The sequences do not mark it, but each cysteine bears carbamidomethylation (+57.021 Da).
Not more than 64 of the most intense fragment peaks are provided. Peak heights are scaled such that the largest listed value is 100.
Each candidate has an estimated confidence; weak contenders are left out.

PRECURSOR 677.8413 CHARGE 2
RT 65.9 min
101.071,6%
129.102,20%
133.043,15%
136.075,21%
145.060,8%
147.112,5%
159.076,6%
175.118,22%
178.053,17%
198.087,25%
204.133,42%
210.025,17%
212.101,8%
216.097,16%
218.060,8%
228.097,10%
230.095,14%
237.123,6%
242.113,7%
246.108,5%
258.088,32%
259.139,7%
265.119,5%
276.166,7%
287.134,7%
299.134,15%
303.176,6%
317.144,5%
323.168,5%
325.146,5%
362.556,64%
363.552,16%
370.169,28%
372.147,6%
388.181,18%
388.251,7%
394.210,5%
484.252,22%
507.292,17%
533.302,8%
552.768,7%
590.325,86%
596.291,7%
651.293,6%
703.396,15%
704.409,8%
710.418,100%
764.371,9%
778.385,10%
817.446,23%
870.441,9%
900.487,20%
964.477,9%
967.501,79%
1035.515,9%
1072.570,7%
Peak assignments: 147.112 (y1) | 204.133 (y2) | 388.251 (y4) | 710.418 (y7) | 870.441 (y8) | 967.501 (y9) | 484.252 (y9++) | 159.076 (b2) | 216.097 (b3) | 287.134 (b4) | 388.181 (b5) | 129.102 (y1-H2O) | 198.087 (b3-H2O) | 370.169 (b5-H2O) | 259.139 (a4) | 317.144 (internal-SGAT) | 323.168 (internal-PPQ) | 394.210 (internal-PPQA) | 507.292 (internal-PPQAI) | 651.293 (internal-PCPPQA) | 101.071 (imm(Q)) | 133.043 (imm(C(cam)))
Peptide call: ASGATPCPPQAIGK, 99%
Modified residues: only the fixed ones; Molecular formula: C57H95N17O19S; Monoisotopic mass: 1353.6711 Da; Error: -2.2 ppm; Explained intensity: 46%; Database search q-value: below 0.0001; Protein match: Xin actin-binding repeat-containing protein 1 (XIRP1, Q702N8); Residues: 987-1000; Protein's organism: Homo sapiens; Order not shown by the fragments: A1-S2, P8-Q10, A11-I12

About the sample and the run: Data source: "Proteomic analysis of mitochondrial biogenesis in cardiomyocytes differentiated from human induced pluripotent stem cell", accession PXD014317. Species listed for the study: Homo sapiens and Mus musculus. Sample conditions: material: iPSC-derived cardiomyocytes; time: day 105 of differentiation; extract: mitochondria-enriched protein extract. Enzymatic digestion was performed using trypsin. Instrument | Q Exactive.